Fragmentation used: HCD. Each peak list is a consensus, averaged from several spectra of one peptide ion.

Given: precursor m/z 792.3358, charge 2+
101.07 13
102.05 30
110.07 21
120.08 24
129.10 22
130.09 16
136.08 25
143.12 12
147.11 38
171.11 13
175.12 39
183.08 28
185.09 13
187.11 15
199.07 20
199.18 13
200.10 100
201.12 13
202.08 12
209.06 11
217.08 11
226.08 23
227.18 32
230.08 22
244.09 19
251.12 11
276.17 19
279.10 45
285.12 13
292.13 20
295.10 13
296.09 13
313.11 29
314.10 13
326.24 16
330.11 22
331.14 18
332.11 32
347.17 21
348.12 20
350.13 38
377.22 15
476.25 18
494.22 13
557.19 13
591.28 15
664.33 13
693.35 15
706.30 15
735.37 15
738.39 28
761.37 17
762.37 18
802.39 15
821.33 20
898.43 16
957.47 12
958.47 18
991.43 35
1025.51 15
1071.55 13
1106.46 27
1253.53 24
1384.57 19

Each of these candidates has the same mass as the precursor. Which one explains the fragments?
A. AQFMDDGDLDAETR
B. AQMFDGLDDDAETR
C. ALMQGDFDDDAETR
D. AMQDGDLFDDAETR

(B)
Matched fragment ions of the b and y series: 9 for A, 12 for B, 6 for C and 7 for D.

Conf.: confident, 99%
Fragment matches: 175.12: y1 +R, 276.17: y2 +T, 476.25: y4 +AE, 591.28: y5 +D, 706.30: y6 +D, 821.33: y7 +D, 991.43: y9 +GL, 1106.46: y10 +D, 1253.53: y11 +F, 1384.57: y12 +M, 200.10: b2 +AQ, 331.14: b3 +M, 183.08: b2-NH3, 101.07: immonium Q, 102.05: immonium E, 120.08: immonium F